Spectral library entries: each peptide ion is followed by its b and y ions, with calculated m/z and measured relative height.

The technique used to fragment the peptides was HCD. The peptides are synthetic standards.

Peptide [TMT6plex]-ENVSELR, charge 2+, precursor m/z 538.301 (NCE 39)
175.119 49 y1
288.203 100 y2
359.213 13 b1
417.246 2 y3
473.256 18 b2
504.278 5 y4
572.324 21 b3
603.346 3 y5
659.356 20 b4
717.389 11 y6
788.399 61 b5
901.483 10 b6

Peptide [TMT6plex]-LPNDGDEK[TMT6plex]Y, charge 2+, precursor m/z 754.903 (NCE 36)
343.254 62 b1
440.307 2 b2
539.339 17 y2
554.350 2 b3
583.780 7 y8^2
664.367 5 b8^2
668.382 33 y3
669.377 35 b4
783.409 4 y4
840.430 41 y5
841.425 24 b6
955.457 11 y6
970.468 5 b7
1069.500 11 y7
1166.553 100 y8

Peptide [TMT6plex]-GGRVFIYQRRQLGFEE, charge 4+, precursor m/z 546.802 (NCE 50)
148.060 100 y1
250.661 81 b3^2
287.192 24 b1
300.195 6 b4^2
344.213 40 b2
373.729 43 b5^2
430.271 46 b6^2
436.258 6 b9^3
488.291 32 b10^3
511.803 36 b7^2
575.832 47 b8^2
653.883 35 b9^2
719.875 8 y11^2
793.410 8 y12^2
1150.657 7 b8

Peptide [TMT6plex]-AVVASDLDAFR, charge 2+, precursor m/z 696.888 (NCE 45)
175.119 82 y1
301.207 82 b1
322.187 9 y2
393.224 100 y3
400.276 67 b2
499.344 43 b3
508.251 7 y4
570.381 21 b4
621.336 38 y5
657.413 7 b5
736.362 3 y6
772.440 40 b6
823.394 3 y7
885.524 2 b7
894.432 5 y8
993.500 4 y9
1000.551 9 b8
1092.568 3 y10
1218.657 2 b10

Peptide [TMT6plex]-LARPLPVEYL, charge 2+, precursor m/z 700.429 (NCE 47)
132.102 22 y1
295.165 27 y2
343.254 100 b1
390.768 20 b5^2
414.291 58 b2
439.295 50 b6^2
488.829 25 b7^2
570.393 27 b3
620.329 15 y5
667.445 8 b4
780.529 10 b5
976.651 8 b7
1057.604 8 y9
1105.693 12 b8

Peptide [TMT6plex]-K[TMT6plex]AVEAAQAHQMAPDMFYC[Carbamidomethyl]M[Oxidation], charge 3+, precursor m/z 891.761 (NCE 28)
166.053 41 y1
326.084 100 y2
379.270 3 b3^2
489.147 28 y3
514.829 3 b6^2
578.858 10 b7^2
587.428 7 b1
614.377 14 b8^2
636.216 5 y4
682.906 22 b9^2
746.935 51 b10^2
812.456 44 b11^2
847.974 99 b12^2
954.014 31 b14^2
979.336 10 y7
1019.534 20 b15^2
1093.069 29 b16^2
1174.600 17 b17^2

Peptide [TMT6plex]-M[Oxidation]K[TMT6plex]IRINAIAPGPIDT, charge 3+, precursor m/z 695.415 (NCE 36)
120.066 7 y1
235.092 9 y2
445.229 7 y4
502.251 2 y5
599.304 12 y6
615.891 2 b6^2
651.410 13 b7^2
670.341 1 y7
707.952 35 b8^2
734.464 1 b2
743.471 57 b9^2
791.997 4 b10^2
820.508 100 b11^2
869.034 2 b12^2
925.576 2 b13^2
983.090 1 b14^2
1485.934 1 b9

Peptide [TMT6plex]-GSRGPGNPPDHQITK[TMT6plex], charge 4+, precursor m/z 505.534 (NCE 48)
265.666 2 b3^2
287.192 1 b1
294.177 3 b4^2
371.214 7 b6^2
374.224 2 b2
376.276 38 y1
428.235 61 b7^2
434.556 6 b11^3
476.762 18 b8^2
477.323 53 y2
525.288 7 b9^2
530.325 3 b3
534.306 5 y7^2
582.802 100 b10^2
590.407 19 y3
651.331 5 b11^2
718.466 5 y4
741.421 3 b6
855.463 10 b7
1164.596 2 b10

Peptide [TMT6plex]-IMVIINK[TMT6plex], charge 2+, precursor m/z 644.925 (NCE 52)
343.254 99 b1
376.276 19 y1
474.295 100 b2
490.319 19 y2
573.363 43 b3
603.403 11 y3
686.447 9 b4
716.487 3 y4

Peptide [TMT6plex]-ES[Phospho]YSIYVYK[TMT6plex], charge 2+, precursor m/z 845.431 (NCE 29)
359.213 67 b1
376.276 72 y1
526.211 30 b2
539.339 88 y2
638.407 45 y3
689.274 8 b3
776.307 9 b4
801.471 100 y4
889.391 10 b5
914.555 30 y5
1001.587 41 y6
1052.454 17 b6
1151.522 15 b7
1164.650 56 y7
1314.586 8 b8
1331.649 7 y8

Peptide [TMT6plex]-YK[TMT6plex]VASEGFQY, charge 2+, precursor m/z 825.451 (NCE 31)
182.081 4 y1
310.140 9 y2
393.234 6 b1
457.208 1 y3
504.318 10 b5^2
568.839 40 b6^2
597.350 68 b7^2
670.884 70 b8^2
730.304 1 y6
734.914 100 b9^2
750.491 14 b2
849.560 14 b3
920.597 15 b4
1007.629 8 b5
1136.672 15 b6
1193.693 23 b7
1257.668 5 y9
1340.761 22 b8
1468.820 1 b9

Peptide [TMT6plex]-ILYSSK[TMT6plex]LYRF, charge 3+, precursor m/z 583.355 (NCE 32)
166.086 8 y1
322.187 4 y2
343.254 30 b1
456.338 26 b2
478.300 5 y5^2
485.251 5 y3
521.816 7 y6^2
565.332 14 y7^2
575.865 100 b6^2
598.335 5 y4
619.402 12 b3
632.407 84 b7^2
646.864 26 y8^2
703.406 87 y9^2
706.434 5 b4
713.939 52 b8^2
1129.657 4 y7
1292.720 4 y8

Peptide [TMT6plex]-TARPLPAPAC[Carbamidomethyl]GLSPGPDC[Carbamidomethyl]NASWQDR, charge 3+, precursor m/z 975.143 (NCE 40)
175.119 71 y1
279.682 5 b3^2
290.146 9 y2
331.218 14 b1
384.750 6 b5^2
402.255 12 b2
418.204 15 y3
433.276 11 b6^2
468.795 22 b7^2
517.321 24 b8^2
552.840 17 b9^2
558.356 10 b3
604.284 23 y4
624.757 7 y10^2
632.855 53 b10^2
661.366 100 b11^2
691.316 36 y5
701.794 12 y12^2
717.908 35 b12^2
761.424 21 b13^2
762.353 31 y6
768.493 12 b5
876.396 25 y7
936.583 28 b7
944.501 4 b17^2
1036.427 84 y8
1104.673 12 b9
1151.453 26 y9
1248.506 24 y10
1305.528 41 y11
1321.725 25 b11
1402.580 57 y12
1434.809 4 b12
1489.612 12 y13
1521.841 8 b13

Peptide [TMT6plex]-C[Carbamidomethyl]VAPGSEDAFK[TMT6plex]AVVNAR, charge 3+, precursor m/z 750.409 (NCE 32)
175.119 22 y1
390.201 33 b1
489.269 33 b2
560.306 56 b3
602.872 100 y9^2
845.460 33 y14^2
880.978 11 y15^2
1045.482 22 b8